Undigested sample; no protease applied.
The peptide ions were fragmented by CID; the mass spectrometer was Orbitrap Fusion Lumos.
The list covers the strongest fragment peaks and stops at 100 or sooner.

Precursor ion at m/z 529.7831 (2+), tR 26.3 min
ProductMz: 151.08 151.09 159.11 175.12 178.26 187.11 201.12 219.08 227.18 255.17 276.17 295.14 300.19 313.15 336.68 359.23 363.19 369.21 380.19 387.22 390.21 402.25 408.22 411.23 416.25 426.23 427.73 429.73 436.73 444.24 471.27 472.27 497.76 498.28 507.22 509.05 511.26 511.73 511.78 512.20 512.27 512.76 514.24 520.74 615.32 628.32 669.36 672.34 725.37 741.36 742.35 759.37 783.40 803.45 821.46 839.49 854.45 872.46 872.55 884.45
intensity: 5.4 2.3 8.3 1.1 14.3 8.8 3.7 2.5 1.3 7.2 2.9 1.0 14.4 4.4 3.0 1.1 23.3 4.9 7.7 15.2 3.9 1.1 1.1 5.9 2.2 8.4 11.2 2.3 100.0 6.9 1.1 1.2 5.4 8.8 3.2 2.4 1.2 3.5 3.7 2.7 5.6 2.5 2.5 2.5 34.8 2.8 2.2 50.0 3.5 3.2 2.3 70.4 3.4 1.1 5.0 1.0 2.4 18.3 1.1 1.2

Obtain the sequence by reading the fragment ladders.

Neutral precursor mass: 1057.552 Da, from m/z 529.7831 at charge 2+.

y ladder, starting at 19.018 for water plus a proton, read from the C-terminus:
y1 175.12: +156.10 = R
y2 276.17: +101.05 = T
y3 390.21: +114.04 = N
y5 615.32: +225.11 = tentatively P + Q, order unknown
y6 672.34: +57.02 = G
y7 759.37: +87.03 = S
y8 872.46: +113.09 = L/I
Taking the last y ion from MH+ leaves 186.10 = tentatively W, or S + V, order unknown

With a proton (1.007) as the starting point, the b ladder from the N-terminus reads:
b2 187.11: +186.10 = tentatively S + V, order unknown
b3 300.19: +113.08 = L/I
b4 387.22: +87.03 = S
b5 444.24: +57.02 = G
b7 669.36: +225.12 = tentatively P + Q, order unknown
b8 783.40: +114.04 = N
b9 884.45: +101.05 = T
Beyond the last b ion, up to the whole peptide (MH+, less water): 156.10 = R

The steps fix <gap 186.10>LSG<gap 225.12>NTR, where a mass stands for residues that they leave open. Leu and Ile weigh the same, so both are written L.

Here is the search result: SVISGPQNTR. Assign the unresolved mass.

SV accounts for the 186.10 gap (calc. 186.100).
PQ accounts for the 225.12 gap (calc. 225.111).
Calculated mass 1057.552 Da; observed 1057.552 Da.

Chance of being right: 99%
Fragment assignments:
y8++: 436.73
y7: 759.37
y6: 672.34
y5: 615.32
y8: 872.46
b4: 387.22
b3: 300.19
y8-H2O++: 427.73
b2: 187.11
b5-H2O: 426.23
a2: 159.11
y7++: 380.19
b5: 444.24
b4-H2O: 369.21
y3: 390.21
internal IS: 201.12
b8: 783.40
y7-H2O: 741.36
y6++: 336.68
y2: 276.17
y8-H2O: 854.45
y7-NH3: 742.35
b7: 669.36
b9: 884.45
a4: 359.23
y1: 175.12